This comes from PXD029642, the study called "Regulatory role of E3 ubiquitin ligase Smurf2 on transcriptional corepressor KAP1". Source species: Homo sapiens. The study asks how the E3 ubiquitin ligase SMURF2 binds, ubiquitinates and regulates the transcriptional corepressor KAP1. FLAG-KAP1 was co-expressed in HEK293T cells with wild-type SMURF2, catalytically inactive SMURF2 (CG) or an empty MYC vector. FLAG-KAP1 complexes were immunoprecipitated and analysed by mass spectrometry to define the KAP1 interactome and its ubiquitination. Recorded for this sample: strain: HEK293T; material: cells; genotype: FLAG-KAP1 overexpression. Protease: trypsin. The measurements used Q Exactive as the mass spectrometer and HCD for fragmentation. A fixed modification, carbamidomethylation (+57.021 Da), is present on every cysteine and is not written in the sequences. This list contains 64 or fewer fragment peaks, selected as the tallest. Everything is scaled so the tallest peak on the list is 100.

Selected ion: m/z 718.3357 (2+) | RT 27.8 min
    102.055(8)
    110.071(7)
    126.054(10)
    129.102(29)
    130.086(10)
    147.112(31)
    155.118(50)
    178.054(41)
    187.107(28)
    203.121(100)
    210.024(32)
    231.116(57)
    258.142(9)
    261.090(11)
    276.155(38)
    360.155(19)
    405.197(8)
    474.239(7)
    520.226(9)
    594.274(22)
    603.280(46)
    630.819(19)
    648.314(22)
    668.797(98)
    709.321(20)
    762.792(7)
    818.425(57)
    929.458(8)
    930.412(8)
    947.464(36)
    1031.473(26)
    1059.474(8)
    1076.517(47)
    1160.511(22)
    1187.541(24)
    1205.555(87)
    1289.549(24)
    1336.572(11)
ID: VMEEEGLKDEEK (confidence 0.99)
Mass error: +1.4 ppm
Taxon: Homo sapiens
Explained peaks:
    102.055(8) <immonium E>
    110.071(7) <unassigned>
    126.054(10) <unassigned>
    129.102(29) <y1-H2O>
    130.086(10) <y1-NH3>
    147.112(31) <y1>
    155.118(50) <unassigned>
    178.054(41) <unassigned>
    187.107(28) <unassigned>
    203.121(100) <a2>
    210.024(32) <unassigned>
    231.116(57) <b2>
    258.142(9) <y2-H2O>
    261.090(11) <int ME>
    276.155(38) <y2>
    360.155(19) <b3>
    405.197(8) <y3>
    474.239(7) <y8++>
    520.226(9) <y4>
    594.274(22) <y10-H2O++>
    603.280(46) <y10++>
    630.819(19) <unassigned>
    648.314(22) <y5>
    668.797(98) <y11++>
    709.321(20) <precursor-H2O++>
    762.792(7) <unassigned>
    818.425(57) <y7>
    929.458(8) <y8-H2O>
    930.412(8) <unassigned>
    947.464(36) <y8>
    1031.473(26) <b9>
    1059.474(8) <y9-NH3>
    1076.517(47) <y9>
    1160.511(22) <b10>
    1187.541(24) <y10-H2O>
    1205.555(87) <y10>
    1289.549(24) <b11>
    1336.572(11) <y11>